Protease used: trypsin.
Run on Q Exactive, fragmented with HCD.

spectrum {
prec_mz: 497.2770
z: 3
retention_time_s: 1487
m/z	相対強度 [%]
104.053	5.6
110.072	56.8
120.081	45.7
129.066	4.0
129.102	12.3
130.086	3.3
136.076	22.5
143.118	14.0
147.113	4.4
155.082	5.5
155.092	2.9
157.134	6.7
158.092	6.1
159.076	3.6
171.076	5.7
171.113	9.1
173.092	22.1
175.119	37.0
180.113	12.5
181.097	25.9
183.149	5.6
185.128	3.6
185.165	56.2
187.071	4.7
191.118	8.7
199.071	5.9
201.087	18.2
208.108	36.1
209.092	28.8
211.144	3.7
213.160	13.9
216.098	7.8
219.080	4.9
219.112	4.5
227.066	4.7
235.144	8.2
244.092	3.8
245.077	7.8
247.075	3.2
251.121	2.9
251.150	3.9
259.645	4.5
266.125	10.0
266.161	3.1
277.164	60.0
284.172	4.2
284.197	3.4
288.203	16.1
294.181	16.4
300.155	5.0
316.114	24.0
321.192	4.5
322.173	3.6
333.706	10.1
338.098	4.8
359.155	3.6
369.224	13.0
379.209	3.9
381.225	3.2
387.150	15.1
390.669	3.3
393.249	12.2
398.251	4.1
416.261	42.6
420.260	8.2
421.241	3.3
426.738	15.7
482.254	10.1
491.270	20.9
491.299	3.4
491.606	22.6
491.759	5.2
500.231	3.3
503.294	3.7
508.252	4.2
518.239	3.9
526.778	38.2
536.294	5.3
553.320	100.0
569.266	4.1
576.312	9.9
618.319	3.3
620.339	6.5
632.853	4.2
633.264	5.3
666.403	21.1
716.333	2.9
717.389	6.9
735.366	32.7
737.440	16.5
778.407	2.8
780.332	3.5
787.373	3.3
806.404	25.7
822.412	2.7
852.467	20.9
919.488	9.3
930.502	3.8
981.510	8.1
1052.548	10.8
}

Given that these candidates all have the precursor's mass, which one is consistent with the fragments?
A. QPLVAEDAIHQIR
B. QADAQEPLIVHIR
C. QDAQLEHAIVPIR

Answer: A, QPLVAEDAIHQIR. Matched b and y ions stand at 16 for A, 2 for B and 3 for C.

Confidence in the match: 99%
Peak labels:
mz,ion
110.072,imm(H)
143.118,internal VA-CO
157.134,internal AI-CO
158.092,y1-NH3
159.076,internal DA-CO
171.113,internal VA
173.092,internal AE-CO
175.119,y1
183.149,internal PL-CO
185.128,internal AI
185.165,internal LV-CO
187.071,internal DA
201.087,internal AE
208.108,b2-H2O
209.092,b2-NH3
211.144,internal PL
213.160,internal LV
227.066,internal ED-H2O
245.077,internal ED
251.150,internal IH
266.125,internal HQ
277.164,y4(2+)
284.197,internal LVA
288.203,y2
300.155,internal VAE
316.114,internal AED
321.192,b3-H2O
322.173,b3-NH3
333.706,y5(2+)
369.224,y6(2+)
379.209,internal IHQ
387.150,internal AEDA
398.251,y3-H2O
416.261,y3
420.260,b4-H2O
421.241,b4-NH3
426.738,y7(2+)
482.254,y8-H2O(2+)
491.270,precursor-H2O(3+)
491.299,b5-H2O
491.606,precursor-H2O(3+) isotope
526.778,y9(2+)
536.294,y4-NH3
553.320,y4
576.312,y10(2+)
620.339,b6-H2O
632.853,y11(2+)
666.403,y5
735.366,b7-H2O
737.440,y6
806.404,b8-H2O
852.467,y7
919.488,b9-H2O
981.510,y8
1052.548,y9
Apparently also in the isolation window: VYDALNVVDAKER [z=3] - y4 503.294, y5 618.319, y6 717.389, y8 930.502